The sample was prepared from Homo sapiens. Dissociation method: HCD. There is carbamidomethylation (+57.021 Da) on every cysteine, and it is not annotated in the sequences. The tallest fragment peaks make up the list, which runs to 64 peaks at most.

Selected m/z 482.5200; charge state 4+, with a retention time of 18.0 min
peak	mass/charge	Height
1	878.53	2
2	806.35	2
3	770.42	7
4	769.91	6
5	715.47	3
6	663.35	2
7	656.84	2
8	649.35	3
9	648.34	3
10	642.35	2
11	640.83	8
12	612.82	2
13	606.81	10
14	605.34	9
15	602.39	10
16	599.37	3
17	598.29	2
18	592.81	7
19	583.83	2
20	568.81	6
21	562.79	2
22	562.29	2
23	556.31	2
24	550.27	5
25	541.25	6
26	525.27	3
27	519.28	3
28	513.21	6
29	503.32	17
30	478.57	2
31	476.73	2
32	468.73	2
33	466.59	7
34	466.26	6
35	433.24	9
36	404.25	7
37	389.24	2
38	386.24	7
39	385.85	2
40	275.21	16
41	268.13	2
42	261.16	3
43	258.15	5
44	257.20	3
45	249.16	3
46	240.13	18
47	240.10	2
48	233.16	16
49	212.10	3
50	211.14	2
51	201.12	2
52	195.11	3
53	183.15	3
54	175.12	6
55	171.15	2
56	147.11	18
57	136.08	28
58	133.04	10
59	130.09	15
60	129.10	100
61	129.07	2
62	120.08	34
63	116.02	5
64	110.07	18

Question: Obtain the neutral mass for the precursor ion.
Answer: That works out to 1926.051 Da: (m/z − 1.00728) × 4.

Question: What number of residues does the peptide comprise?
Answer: A total of 15 residues.

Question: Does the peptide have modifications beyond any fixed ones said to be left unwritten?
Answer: No, nothing to report.

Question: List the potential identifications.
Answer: IFKKEDCKYIVVEKK, 0.90

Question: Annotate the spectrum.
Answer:
ion	m/z
y1	147.11
y2	275.21
y3	404.25
y4	503.32
y5	602.39
y6	715.47
y7	878.53
y9^2+	583.83
y12^2+	769.91
y13^3+	556.31
y14^3+	605.34
b2	261.16
b8^2+	525.27
b9^2+	606.81
b10^2+	663.35
y1-18	129.10
y1-17	130.09
y2-18	257.20
y3-18	386.24
b9-17^2+	598.29
a2	233.16
int. KE-18	240.13
int. KE	258.15
imm. F	120.08
imm. C(cam)	133.04
imm. Y	136.08
y12^2+ isotope	770.42